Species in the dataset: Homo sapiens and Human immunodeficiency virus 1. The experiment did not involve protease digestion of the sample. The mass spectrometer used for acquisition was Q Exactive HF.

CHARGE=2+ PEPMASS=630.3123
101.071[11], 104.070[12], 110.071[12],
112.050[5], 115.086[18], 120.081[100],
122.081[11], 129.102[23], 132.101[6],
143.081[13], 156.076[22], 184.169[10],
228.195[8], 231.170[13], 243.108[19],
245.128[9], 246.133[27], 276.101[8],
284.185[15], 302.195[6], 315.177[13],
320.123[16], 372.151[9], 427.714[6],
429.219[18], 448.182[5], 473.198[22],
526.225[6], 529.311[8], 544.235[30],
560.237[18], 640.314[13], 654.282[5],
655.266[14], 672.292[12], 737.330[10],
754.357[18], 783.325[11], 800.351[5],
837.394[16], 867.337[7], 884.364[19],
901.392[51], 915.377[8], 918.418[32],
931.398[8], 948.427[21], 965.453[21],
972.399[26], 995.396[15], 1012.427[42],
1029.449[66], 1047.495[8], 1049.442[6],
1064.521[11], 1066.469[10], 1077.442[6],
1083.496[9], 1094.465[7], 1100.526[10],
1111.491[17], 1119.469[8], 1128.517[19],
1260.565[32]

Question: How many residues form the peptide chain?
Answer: It has 11 residues.

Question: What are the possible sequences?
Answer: SARNPNNM[Oxidation]QVL
Match confidence: near certain, 99%
Close rivals: none

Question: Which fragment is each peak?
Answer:
imm. Q 101.07
y1 132.10
y2 231.17
b3 315.18
b4 429.22
b6 640.31
b7-NH3 737.33
b7 754.36
b8-CH4SO 837.39
b8-NH3 884.36
b8 901.39
b9-CH4SO 965.45
b9-NH3 1012.43
b9 1029.45
b10-CH4SO 1064.52
a10 1100.53
b10-NH3 1111.49
b10 1128.52

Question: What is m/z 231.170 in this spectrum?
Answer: Peak m/z 231.170 -> y2: the last 2 residues (VL), charge 1+.

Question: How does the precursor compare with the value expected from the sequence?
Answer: Calc. m/z 630.3117, error +1.0 ppm.